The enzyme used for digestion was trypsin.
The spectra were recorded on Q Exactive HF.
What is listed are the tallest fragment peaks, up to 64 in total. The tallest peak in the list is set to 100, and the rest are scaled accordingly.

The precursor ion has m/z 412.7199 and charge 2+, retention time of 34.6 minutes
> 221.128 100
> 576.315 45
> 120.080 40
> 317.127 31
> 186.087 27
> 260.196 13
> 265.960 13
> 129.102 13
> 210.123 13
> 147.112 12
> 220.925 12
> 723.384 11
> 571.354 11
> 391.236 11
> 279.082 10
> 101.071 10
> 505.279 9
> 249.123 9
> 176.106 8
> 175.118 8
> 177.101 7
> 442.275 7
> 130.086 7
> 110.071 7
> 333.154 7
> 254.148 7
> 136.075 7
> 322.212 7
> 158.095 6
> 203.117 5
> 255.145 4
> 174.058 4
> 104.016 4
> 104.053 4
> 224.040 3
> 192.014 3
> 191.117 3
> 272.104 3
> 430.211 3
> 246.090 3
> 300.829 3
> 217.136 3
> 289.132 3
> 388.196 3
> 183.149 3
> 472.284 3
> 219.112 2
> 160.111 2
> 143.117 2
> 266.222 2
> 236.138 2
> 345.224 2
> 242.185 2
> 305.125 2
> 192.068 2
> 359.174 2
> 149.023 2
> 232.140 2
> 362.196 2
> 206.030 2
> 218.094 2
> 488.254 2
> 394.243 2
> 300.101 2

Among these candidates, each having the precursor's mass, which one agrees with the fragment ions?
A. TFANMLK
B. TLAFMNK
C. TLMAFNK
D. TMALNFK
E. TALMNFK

TFANMLK, choice A. How many b and y ions match? 8 for A, 3 for B, 3 for C, 3 for D and 3 for E.

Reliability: 99%
Fragment assignments: 147.112 y1 | 260.196 y2 | 391.236 y3 | 505.279 y4 | 576.315 y5 | 723.384 y6 | 362.196 y6++ | 249.123 b2 | 129.102 y1-H2O | 130.086 y1-NH3 | 242.185 y2-H2O | 488.254 y4-NH3 | 221.128 a2 | 186.087 internal-AN | 191.117 internal-FA-CO | 218.094 internal-NM-CO | 219.112 internal-FA | 246.090 internal-NM | 317.127 internal-ANM | 333.154 internal-FAN | 359.174 internal-NML | 430.211 internal-ANML | 104.053 imm(M) | 120.080 imm(F)